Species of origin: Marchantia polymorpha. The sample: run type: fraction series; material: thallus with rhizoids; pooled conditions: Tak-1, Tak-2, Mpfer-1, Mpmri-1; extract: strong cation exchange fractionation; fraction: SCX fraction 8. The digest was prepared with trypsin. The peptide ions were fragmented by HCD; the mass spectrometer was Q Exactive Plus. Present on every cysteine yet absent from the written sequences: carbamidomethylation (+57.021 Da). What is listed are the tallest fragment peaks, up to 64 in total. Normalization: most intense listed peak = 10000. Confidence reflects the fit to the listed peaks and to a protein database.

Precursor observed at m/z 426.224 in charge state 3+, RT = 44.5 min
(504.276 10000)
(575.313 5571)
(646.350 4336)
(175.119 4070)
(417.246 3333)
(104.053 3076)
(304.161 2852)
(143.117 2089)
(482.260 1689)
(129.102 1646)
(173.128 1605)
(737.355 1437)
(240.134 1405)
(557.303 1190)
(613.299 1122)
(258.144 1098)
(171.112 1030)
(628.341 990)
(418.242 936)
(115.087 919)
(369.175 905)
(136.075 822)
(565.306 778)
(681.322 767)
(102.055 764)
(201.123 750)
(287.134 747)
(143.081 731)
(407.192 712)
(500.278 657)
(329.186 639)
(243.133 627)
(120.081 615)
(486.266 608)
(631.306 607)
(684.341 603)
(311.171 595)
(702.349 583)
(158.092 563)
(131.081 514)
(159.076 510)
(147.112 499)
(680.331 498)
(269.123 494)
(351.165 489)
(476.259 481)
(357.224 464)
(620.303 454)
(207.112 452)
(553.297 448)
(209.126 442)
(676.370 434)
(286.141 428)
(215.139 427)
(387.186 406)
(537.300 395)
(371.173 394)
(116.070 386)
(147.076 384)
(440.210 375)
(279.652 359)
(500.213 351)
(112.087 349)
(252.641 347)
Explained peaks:
504.276: y4
575.313: y5
646.350: y6
175.119: y1
417.246: y3
104.053: Imm-M
304.161: y2
482.260: b4-H2O
173.128: int(SL-CO)
240.134: b2-H2O
557.303: y5-H2O
613.299: b5-H2O
258.144: b2
628.341: y6-H2O
115.087: int(AA-CO)
369.175: b3-H2O
565.306: y10-H2O++
102.055: a1
201.123: int(SL)
287.134: y2-NH3
143.081: int(AA)
243.133: int(EL)
486.266: y4-H2O
631.306: b5
684.341: b6-H2O
702.349: b6
158.092: y1-NH3
131.081: int(AS-CO)
159.076: int(AS)
209.126: y3++
215.139: int(EL-CO)
387.186: b3
112.087: Imm-R-NH3
252.641: y4++
Rank 1: EKELMAASLER (99%)
PTMs: none | Matched intensity: 73% | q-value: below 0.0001